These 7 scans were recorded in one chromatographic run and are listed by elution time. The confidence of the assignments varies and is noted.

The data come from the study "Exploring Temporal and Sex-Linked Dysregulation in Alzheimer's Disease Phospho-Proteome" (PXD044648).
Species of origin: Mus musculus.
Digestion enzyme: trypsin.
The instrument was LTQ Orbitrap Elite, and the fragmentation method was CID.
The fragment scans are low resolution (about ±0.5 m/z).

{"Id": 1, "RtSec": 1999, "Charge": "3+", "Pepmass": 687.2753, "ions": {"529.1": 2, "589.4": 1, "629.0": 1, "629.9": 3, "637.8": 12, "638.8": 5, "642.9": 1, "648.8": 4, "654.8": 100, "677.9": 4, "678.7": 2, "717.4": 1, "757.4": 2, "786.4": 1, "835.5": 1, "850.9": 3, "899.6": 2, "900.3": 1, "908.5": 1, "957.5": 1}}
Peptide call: GRAEDEGS[Phospho]TEEGGKADEDK (45%); alternatively GRAEDEGST[Phospho]EEGGKADEDK (45%)
These differ only in where the modification sits.
Peak labels, taking the likeliest candidate: {"precursor-H3PO4^3+": 654.8, "b17-H3PO4^2+": 850.9}

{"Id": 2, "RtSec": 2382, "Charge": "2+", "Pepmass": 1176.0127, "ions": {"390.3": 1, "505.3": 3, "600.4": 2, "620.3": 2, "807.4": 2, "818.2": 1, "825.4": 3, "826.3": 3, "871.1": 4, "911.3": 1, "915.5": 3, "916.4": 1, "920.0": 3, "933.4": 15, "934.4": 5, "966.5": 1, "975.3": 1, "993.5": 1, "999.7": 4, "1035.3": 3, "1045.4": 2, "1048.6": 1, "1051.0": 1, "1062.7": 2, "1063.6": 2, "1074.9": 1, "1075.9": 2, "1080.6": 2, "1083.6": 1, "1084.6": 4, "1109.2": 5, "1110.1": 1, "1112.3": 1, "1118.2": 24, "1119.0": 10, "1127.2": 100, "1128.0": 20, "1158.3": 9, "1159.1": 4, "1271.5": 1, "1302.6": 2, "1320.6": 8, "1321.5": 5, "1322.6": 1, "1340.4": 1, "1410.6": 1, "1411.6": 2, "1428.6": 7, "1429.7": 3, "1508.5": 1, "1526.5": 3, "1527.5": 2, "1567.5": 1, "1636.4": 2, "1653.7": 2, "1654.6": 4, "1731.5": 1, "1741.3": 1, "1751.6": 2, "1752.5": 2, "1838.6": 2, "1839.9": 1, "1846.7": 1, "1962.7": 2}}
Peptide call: LAAGAESPQPASGNS[Phospho]PSEDDRSK (90%); alternatively LAAGAESPQPASGNSPS[Phospho]EDDRSK (5%)
These differ only in where the modification sits.
Peak labels, taking the likeliest candidate: {"y3": 390.3, "y4": 505.3, "y5": 620.3, "b9-H2O": 807.4, "b9": 825.4, "y17-H3PO4^2+": 871.1, "y8-H2O": 915.5, "y17^2+": 920.0, "y8": 933.4, "y8 isotope": 934.4, "b11": 993.5, "precursor-H3PO4^2+": 1127.2, "b15-H3PO4": 1320.6, "b15-H3PO4 isotope": 1321.5, "y14-H3PO4": 1428.6, "y14": 1526.5, "y14 isotope": 1527.5, "y16-H3PO4": 1653.7, "y15": 1654.6, "y16": 1751.6, "y16 isotope": 1752.5, "b19": 1846.7}

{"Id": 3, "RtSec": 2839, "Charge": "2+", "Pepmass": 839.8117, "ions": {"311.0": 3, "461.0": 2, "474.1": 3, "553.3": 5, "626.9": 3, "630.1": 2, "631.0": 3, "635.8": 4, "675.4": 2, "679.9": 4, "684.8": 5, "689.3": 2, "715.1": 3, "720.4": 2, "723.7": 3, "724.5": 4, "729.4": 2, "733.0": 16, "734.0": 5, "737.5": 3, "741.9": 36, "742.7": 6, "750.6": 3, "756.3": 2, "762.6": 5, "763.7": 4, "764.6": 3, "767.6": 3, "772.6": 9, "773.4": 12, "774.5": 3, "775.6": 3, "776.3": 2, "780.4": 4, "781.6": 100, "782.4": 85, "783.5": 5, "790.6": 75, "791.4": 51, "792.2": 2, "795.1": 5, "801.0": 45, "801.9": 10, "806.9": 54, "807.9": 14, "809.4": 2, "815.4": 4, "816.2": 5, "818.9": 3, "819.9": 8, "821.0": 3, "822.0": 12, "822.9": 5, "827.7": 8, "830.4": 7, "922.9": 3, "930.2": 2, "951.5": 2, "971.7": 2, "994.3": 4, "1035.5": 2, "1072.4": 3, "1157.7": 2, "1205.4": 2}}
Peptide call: FYYS[Phospho]SGSSS[Phospho]PTHAK (30%); alternatively FYYSS[Phospho]GSSS[Phospho]PTHAK (25%); alternatively FYYSSGSS[Phospho]S[Phospho]PTHAK (20%)
These differ only in where the modification sits.
Peak labels, taking the likeliest candidate: {"b2": 311.0, "b3": 474.1, "y5": 553.3, "b5-H3PO4": 630.1, "y6": 720.4, "precursor-H3PO4^2+": 790.6, "y9": 951.5}

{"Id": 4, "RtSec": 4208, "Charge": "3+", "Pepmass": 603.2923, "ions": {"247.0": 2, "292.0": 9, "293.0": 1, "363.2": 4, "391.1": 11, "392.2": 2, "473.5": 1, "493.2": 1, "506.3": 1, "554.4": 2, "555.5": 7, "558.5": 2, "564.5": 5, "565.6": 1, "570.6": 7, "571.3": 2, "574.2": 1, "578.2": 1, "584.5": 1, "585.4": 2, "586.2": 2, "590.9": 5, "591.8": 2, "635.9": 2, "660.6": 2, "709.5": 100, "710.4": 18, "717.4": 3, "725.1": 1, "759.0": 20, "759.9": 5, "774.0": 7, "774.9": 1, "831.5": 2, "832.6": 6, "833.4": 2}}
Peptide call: SGFVPNVVHSS[Phospho]EEVIK (55%); alternatively SGFVPNVVHS[Phospho]SEEVIK (45%)
These differ only in where the modification sits.
Peak labels, taking the likeliest candidate: {"b3": 292.0, "a4": 363.2, "b4": 391.1, "b4 isotope": 392.2, "y12^2+": 709.5, "y13^2+": 759.0, "y14^2+": 832.6}

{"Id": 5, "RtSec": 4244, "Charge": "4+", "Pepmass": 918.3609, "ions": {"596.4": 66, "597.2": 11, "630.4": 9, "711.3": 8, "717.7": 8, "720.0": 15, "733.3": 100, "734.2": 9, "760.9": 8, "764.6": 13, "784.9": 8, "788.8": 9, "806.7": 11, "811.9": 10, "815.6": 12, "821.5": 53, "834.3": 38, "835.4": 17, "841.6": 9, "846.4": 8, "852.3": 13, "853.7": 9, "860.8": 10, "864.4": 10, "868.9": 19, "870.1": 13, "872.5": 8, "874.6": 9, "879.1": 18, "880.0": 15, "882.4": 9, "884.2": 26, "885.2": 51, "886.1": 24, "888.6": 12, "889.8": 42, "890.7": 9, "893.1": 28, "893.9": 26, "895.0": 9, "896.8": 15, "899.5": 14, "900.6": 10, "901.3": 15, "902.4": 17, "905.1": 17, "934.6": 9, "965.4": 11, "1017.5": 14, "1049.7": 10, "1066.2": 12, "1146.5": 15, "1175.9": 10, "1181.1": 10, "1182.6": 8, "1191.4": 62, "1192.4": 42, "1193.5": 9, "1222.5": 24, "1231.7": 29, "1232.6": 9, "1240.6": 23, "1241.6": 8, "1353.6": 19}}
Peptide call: GPSS[Phospho]QEDESGGLEDS[Phospho]PDRGAC[Carbamidomethyl]STPEMPQFESVK (35%); alternatively GPS[Phospho]SQEDESGGLEDS[Phospho]PDRGAC[Carbamidomethyl]STPEMPQFESVK (30%); alternatively GPSSQEDES[Phospho]GGLEDS[Phospho]PDRGAC[Carbamidomethyl]STPEMPQFESVK (10%)
These differ only in where the modification sits.
Peak labels, taking the likeliest candidate: {"y10^2+": 596.4, "y22-H3PO4^3+": 821.5, "y7": 834.3, "y7 isotope": 835.4, "y8": 965.4, "b20-H3PO4^2+": 1017.5, "b20^2+": 1066.2, "b21^2+": 1146.5, "y10": 1191.4, "y10 isotope": 1192.4, "b23^2+": 1240.6}

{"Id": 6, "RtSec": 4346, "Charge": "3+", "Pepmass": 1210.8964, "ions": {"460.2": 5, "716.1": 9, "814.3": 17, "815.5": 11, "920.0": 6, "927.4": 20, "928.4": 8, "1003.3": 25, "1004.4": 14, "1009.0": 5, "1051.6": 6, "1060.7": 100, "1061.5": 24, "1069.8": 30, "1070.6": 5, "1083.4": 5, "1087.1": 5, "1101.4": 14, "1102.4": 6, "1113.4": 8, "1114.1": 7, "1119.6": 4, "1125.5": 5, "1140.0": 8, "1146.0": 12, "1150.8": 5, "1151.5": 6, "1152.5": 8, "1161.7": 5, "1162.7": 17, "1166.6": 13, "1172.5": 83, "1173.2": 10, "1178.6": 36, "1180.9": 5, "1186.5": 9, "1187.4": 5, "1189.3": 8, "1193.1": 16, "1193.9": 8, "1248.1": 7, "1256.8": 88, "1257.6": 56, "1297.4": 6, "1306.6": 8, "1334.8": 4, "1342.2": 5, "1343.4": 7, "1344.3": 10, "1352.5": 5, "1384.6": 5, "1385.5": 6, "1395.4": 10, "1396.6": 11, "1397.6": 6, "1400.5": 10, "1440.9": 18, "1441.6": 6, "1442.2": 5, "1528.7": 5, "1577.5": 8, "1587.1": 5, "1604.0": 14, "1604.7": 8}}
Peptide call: EKS[Phospho]PPDQSAVPNT[Phospho]PPSTPVKLEEDLPQEPTSR (80%)
Peak labels: {"y4": 460.2, "b6-H2O": 716.1, "y7": 814.3, "y16^2+": 920.0, "y8": 927.4, "y8 isotope": 928.4, "b9-NH3 or y18-H2O^2+": 1003.3, "y19-H2O^2+": 1051.6, "y19^2+ or b20-H3PO4^2+": 1060.7, "y29^3+": 1069.8, "b10-H2O": 1101.4, "b10-H2O isotope": 1102.4, "b10": 1119.6, "precursor-H3PO4^3+": 1178.6, "y22^2+": 1256.8, "y25^2+": 1385.5, "y12-NH3": 1396.6, "y12-NH3 isotope": 1397.6, "y26-H3PO4^2+ or b25-H2O^2+": 1400.5, "y29^2+": 1604.0}

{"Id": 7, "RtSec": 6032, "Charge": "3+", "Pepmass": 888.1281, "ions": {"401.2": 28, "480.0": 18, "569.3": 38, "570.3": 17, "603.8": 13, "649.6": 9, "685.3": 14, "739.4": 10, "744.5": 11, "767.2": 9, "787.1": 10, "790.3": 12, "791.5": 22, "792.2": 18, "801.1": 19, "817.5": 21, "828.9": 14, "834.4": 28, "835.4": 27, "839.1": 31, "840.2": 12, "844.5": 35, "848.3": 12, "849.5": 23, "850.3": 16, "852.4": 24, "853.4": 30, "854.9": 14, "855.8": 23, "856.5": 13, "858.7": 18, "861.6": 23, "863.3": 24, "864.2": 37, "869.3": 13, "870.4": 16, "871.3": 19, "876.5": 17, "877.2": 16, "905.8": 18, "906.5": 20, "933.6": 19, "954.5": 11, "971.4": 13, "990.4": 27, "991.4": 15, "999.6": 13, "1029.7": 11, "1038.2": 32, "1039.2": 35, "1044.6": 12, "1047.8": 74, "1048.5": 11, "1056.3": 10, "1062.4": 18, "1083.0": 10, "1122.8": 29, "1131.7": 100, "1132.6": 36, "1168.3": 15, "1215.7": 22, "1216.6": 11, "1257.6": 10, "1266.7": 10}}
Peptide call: KPS[Phospho]PTQAAETPALDLPLPSVPAPATL (80%); alternatively KPSPT[Phospho]QAAETPALDLPLPSVPAPATL (10%)
These differ only in where the modification sits.
Peak labels, taking the likeliest candidate: {"y4": 401.2, "y6": 569.3, "y6 isotope": 570.3, "b14^2+": 744.5, "b7": 790.3, "b15^2+": 801.1, "b16^2+": 849.5, "y9": 852.4, "precursor-H3PO4^3+": 855.8, "b18-H3PO4^2+ or b17^2+": 905.8, "b18^2+": 954.5, "b9": 990.4, "b9 isotope": 991.4, "y11-H2O": 1044.6, "b20^2+": 1047.8, "b22^2+": 1131.7, "b24^2+": 1215.7}